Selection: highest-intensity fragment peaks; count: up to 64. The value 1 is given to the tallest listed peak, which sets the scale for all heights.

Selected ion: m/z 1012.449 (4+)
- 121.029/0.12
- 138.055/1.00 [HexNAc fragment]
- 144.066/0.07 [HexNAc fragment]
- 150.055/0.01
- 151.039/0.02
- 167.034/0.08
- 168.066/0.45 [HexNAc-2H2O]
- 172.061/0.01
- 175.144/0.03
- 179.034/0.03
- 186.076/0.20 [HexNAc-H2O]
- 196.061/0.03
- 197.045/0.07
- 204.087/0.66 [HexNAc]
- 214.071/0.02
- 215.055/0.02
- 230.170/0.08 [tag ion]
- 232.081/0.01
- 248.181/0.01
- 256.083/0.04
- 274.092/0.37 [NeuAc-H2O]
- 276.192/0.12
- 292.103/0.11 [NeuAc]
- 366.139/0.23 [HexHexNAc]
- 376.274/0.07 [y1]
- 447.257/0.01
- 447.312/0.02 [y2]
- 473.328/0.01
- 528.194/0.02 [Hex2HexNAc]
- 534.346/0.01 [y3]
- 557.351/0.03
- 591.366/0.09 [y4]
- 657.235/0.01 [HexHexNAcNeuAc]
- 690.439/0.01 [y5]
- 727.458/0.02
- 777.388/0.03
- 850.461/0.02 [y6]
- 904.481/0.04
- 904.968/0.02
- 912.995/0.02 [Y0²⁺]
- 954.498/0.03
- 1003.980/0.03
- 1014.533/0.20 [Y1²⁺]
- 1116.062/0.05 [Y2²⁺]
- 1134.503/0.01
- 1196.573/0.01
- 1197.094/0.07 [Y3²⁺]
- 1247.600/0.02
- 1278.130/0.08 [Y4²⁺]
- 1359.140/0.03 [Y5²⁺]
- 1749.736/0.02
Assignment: (tmt)-NSSLC(cam)ALC(cam)VGSAK(tmt) plus an N-glycan near 2222 Da; its composition is open
Chance of being right: 0.90
Precursor neutral mass: 4045.767 Da

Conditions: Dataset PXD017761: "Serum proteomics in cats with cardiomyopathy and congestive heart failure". This one is from Felis catus. The sample: material: serum. The proteins underwent trypsin digestion. Data were collected on Q Exactive.